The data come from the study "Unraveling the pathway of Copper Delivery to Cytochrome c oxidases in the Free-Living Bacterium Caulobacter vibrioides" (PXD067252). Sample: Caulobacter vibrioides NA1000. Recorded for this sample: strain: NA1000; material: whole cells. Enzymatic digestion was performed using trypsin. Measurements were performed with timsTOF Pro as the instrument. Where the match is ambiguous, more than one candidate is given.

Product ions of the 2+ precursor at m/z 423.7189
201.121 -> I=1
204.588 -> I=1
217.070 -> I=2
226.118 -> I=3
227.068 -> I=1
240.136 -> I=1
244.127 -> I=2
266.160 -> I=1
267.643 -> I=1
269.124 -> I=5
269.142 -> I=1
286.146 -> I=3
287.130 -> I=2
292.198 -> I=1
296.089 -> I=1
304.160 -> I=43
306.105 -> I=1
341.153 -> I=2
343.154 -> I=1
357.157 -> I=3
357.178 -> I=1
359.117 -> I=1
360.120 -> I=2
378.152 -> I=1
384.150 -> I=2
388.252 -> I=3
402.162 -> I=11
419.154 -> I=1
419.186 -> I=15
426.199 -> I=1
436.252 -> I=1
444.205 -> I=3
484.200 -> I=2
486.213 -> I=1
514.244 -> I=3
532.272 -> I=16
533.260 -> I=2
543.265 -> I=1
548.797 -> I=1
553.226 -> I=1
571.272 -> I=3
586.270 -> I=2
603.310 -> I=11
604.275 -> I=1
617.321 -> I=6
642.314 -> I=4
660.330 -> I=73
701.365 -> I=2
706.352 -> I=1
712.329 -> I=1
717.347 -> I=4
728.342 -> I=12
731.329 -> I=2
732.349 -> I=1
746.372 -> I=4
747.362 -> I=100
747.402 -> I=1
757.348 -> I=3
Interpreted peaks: {"226.118": "b3-H2O+", "244.127": "b3+", "286.146": "y2-H2O+", "287.130": "y2-NH3+", "304.160": "y2+", "357.178": "internal GAID", "402.162": "y3-NH3+", "419.186": "y3+", "532.272": "y4+", "603.310": "y5+", "642.314": "y6-H2O+", "660.330": "y6+", "747.362": "y7+"}
Likeliest peptide: VSGAIDER, probability 99%
Modifications: none | Formula: C34H59N11O14 | Intensity explained: 75% | From protein: ATP synthase subunit b (atpF, A0A0H3C3F7)